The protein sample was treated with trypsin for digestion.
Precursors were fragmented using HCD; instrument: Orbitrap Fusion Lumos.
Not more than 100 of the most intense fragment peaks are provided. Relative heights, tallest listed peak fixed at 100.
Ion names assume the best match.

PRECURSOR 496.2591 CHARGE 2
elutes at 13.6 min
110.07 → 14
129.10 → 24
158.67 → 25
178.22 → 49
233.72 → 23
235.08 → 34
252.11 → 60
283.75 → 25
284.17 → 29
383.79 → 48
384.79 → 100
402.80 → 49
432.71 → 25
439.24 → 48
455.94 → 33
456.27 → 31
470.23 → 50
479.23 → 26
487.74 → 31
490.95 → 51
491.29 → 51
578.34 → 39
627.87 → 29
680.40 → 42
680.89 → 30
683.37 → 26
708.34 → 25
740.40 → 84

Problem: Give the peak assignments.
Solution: 284.17 is y2; 683.37 is y6; 740.40 is y7; 439.24 is y8^2+; 252.11 is b2; 708.34 is b7; 129.10 is y1-18; 235.08 is b2-17; 487.74 is p-17^2+; 110.07 is H immonium

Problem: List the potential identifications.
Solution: NHGINTAHK, probability 98%

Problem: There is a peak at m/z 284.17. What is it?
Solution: The m/z 284.17 peak is y2, meaning the last 2 residues (HK), charge 1+.

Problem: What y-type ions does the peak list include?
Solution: y2, y6, y7 and y8.

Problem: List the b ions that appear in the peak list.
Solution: b2 and b7.